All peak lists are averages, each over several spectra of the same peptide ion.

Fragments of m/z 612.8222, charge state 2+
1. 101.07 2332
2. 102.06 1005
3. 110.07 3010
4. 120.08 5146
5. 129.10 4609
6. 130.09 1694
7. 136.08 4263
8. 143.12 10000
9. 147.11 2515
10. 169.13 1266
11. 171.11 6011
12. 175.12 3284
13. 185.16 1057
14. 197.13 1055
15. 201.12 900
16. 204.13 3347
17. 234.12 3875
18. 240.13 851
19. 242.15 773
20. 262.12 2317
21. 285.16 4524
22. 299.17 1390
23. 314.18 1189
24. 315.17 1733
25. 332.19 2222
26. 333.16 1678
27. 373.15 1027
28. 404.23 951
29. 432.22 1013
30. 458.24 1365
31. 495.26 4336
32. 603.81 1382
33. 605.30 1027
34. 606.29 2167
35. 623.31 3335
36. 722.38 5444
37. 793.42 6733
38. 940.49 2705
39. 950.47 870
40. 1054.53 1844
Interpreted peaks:
147.11 → y(1) +K
204.13 → y(2) +G
332.19 → y(3) +Q
495.26 → y(4) +Y
623.31 → y(5) +Q
722.38 → y(6) +V
793.42 → y(7) +A
940.49 → y(8) +F
1054.53 → y(9) +N
171.11 → b(2) +GL
285.16 → b(3) +N
432.22 → b(4) +F
129.10 → y(1)-18
130.09 → y(1)-17
314.18 → y(3)-18
315.17 → y(3)-17
606.29 → y(5)-17
143.12 → a(2)
404.23 → a(4)
234.12 → NF-28 internal
262.12 → NF internal
299.17 → AVQ internal
333.16 → NFA internal
101.07 → Imm-Q
120.08 → Imm-F
136.08 → Imm-Y
Possible peptides:
1. GLNFAVQYQGK, 99%
Mods: none; Calculated monoisotopic mass: 1223.6299 Da; Bond coverage: 9 of 10; Organism: Escherichia coli

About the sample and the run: The material is from Escherichia coli. The peptide ions were fragmented by HCD.